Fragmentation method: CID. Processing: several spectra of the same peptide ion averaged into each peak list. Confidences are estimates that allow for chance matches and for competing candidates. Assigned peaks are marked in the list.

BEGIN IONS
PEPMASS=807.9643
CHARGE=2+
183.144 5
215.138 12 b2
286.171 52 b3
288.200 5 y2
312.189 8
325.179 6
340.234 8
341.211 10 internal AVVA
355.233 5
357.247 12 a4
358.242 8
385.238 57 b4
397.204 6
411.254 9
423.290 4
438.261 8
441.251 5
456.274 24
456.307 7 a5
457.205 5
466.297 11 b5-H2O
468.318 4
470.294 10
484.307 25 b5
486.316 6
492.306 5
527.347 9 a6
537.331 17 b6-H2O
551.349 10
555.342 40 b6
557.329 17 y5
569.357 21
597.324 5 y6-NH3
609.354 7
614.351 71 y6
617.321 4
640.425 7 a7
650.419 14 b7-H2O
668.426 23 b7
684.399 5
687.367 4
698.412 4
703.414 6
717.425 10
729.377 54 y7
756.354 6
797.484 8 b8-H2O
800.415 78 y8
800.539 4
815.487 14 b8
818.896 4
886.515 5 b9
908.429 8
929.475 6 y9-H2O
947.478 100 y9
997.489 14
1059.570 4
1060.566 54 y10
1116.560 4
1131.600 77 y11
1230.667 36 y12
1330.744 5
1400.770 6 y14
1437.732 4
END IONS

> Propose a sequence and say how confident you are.
TLAVVALFADGPTAIR
Conf.: 99%
Runners-up: none in contention

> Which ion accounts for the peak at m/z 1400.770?
The ion y14 gives the peak at m/z 1400.770; it corresponds to the last 14 residues (AVVALFADGPTAIR), charge 1+.

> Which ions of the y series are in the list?
y2, y5, y6, y7, y8, y9, y10, y11, y12 and y14.

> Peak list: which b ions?
b2, b3, b4, b5, b6, b7, b8 and b9.